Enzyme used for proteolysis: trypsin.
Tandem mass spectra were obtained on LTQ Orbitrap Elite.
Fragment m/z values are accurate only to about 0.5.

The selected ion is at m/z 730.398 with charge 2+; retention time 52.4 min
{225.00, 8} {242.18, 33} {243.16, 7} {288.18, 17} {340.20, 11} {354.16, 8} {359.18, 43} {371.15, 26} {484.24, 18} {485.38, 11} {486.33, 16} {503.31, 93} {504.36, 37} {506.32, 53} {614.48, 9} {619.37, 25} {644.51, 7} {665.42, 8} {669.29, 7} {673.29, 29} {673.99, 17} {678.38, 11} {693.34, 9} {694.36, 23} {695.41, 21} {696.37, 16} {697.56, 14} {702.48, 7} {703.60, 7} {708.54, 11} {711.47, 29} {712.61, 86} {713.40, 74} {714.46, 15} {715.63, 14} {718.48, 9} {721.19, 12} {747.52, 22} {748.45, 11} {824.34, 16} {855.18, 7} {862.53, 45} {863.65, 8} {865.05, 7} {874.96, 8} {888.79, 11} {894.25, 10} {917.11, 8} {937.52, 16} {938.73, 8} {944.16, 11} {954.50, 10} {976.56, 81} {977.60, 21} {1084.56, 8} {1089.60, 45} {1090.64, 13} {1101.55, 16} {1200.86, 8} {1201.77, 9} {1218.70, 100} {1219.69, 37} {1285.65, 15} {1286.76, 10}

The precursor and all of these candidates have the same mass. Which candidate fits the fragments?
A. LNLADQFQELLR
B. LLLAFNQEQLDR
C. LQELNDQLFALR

Option C: LQELNDQLFALR. Matching the b and y ions to the spectrum gives 3 for A, 3 for B and 17 for C.

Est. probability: 99%
Ion assignments:
y2 288.18
y3 359.18
y4 506.32
y5 619.37
y6 747.52
y7 862.53
y8 976.56
y9 1089.60
y10 1218.70
y11++ 673.99
b2 242.18
b3 371.15
b4 484.24
b8 954.50
b9 1101.55
b11 1285.65
b2-NH3 225.00
b3-NH3 354.16
b7-NH3 824.34
b8-NH3 937.52
b9-NH3 1084.56
y6 M+1 748.45
y7 M+1 863.65
y8 M+1 977.60
y9 M+1 1090.64
y10 M+1 1219.69
b11 M+1 1286.76